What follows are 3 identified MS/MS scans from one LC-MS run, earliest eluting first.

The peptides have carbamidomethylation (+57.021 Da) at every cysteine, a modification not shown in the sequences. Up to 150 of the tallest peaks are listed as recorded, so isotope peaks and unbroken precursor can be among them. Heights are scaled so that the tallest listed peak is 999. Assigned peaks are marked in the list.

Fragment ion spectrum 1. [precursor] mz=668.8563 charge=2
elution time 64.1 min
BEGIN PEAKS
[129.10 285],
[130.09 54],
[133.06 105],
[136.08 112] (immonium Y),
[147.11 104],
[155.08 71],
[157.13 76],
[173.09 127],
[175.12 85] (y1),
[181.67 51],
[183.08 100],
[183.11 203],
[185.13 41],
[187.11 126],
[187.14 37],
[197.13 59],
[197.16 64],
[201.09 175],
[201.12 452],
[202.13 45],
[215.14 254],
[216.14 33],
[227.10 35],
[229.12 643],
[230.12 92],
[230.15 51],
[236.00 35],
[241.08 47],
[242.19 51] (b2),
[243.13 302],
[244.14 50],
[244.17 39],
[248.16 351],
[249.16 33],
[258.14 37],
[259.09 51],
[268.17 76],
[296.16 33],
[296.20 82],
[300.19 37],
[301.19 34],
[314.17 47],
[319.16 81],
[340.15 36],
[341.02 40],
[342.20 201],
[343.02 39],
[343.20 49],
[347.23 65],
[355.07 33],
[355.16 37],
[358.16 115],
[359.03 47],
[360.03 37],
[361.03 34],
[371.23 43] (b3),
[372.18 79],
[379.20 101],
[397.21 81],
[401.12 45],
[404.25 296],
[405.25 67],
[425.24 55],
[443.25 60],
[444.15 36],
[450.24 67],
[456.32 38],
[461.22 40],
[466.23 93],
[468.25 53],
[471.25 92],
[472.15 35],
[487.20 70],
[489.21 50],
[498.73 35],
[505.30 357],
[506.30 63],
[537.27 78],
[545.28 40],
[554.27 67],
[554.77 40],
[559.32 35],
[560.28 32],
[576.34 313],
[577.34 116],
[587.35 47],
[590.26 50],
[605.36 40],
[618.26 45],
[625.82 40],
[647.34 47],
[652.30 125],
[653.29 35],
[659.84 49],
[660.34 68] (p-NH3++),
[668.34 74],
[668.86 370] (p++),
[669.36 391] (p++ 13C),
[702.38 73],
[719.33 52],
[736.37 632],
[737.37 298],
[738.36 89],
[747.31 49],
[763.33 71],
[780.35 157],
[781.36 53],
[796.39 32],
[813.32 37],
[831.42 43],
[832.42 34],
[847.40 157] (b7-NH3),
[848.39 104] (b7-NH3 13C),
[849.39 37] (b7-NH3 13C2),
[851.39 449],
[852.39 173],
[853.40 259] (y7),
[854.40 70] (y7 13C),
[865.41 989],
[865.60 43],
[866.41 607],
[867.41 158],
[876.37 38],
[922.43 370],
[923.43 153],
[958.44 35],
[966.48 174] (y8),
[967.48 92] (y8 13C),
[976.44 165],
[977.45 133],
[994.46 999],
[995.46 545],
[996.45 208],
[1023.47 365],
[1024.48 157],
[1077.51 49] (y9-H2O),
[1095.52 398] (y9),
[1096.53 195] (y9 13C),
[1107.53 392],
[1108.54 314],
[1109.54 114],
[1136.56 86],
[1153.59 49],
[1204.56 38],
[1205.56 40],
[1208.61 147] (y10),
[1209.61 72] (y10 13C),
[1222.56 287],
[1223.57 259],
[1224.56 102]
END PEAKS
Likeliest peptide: KIEIGCYQGLR (0.90)
Probably mixed in: LDLEECATGVTK [z=2] - 147.11 = y1, 229.12 = b2, 248.16 = y2, 342.20 = b3, 347.23 = y3, 404.25 = y4, 471.25 = b4, 505.30 = y5, 576.34 = y6, 736.37 = y7, 865.41 = y8, 1107.53 = y10, 1222.56 = y11

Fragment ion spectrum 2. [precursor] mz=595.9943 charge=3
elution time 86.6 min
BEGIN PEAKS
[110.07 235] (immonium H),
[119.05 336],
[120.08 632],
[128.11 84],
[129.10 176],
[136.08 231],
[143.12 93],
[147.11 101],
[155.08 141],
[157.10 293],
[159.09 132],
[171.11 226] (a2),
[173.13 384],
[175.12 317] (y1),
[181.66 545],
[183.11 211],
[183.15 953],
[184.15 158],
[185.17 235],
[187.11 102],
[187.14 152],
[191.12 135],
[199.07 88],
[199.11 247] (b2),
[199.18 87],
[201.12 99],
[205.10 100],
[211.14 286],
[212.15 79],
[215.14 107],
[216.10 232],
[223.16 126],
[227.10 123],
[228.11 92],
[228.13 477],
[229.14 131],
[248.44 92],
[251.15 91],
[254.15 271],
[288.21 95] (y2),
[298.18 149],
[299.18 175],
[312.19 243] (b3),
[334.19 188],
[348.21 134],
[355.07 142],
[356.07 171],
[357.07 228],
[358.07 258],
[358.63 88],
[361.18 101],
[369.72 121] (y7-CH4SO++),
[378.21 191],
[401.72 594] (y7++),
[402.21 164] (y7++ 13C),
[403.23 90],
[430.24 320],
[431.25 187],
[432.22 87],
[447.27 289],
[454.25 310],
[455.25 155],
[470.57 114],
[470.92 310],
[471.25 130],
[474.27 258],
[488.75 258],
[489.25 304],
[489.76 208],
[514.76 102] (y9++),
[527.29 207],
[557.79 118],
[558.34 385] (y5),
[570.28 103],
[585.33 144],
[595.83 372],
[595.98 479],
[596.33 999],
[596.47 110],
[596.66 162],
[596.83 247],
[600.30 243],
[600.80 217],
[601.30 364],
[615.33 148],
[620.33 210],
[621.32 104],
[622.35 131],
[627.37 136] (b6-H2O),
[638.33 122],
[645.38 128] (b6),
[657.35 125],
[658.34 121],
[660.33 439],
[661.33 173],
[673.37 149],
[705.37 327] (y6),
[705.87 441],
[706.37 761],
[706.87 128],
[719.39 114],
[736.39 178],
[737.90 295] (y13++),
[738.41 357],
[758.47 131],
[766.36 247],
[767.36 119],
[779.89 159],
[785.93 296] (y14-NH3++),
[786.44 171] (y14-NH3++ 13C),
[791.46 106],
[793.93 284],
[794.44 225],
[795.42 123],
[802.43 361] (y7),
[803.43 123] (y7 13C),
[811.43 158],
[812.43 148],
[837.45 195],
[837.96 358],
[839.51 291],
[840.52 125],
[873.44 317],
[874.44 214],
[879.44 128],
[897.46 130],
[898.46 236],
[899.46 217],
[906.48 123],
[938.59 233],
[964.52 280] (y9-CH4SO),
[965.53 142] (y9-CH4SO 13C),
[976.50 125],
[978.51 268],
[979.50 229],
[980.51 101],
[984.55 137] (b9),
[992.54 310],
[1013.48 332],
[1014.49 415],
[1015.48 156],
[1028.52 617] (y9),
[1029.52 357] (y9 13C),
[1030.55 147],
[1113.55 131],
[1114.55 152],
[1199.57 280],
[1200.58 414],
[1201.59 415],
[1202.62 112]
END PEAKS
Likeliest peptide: TPLPVHLPEPM(+15.99)AAQLR (0.99)

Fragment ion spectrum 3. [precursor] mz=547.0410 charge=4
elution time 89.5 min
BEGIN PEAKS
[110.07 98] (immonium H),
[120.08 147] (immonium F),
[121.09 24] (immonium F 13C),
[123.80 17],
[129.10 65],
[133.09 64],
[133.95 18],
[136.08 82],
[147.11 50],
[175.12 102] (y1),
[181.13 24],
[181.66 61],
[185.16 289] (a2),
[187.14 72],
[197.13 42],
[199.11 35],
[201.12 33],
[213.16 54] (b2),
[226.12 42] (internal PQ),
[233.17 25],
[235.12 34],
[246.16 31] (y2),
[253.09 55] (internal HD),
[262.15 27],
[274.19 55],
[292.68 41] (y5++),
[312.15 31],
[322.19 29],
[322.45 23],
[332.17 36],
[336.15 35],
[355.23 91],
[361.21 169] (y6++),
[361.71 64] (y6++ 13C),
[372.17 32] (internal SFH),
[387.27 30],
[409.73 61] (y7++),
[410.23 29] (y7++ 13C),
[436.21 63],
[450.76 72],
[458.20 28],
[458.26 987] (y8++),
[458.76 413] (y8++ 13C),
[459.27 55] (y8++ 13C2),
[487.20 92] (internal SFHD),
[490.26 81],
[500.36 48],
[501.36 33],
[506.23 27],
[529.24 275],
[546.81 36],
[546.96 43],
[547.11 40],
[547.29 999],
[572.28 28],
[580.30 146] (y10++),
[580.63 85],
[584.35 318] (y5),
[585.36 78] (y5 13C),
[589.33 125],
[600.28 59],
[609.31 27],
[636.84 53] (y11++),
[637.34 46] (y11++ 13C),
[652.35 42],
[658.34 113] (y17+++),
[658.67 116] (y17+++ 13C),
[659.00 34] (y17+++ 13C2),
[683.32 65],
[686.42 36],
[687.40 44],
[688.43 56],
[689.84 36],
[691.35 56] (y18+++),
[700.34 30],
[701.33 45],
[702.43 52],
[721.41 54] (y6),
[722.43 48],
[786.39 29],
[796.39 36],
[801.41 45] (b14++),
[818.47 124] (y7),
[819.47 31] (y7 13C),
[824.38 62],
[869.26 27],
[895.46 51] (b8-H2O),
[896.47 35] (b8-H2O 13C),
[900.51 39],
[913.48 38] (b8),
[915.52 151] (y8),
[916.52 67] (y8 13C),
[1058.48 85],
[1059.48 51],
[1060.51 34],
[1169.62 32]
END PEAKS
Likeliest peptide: LVSFHDLTIEDPPHPQLAR (0.99)

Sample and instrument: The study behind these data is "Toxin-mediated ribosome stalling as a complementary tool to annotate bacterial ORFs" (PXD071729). The sample comes from Mycobacterium tuberculosis H37Rv. Cultures induced with anhydrotetracycline 36 h, labelled with azidohomoalanine 12 h; newly synthesized proteins captured on alkyne click-chemistry resin, on-column trypsin digestion; label-free LC-MS/MS on Orbitrap Eclipse. Protein digestion was performed with trypsin. Measured on Orbitrap Eclipse.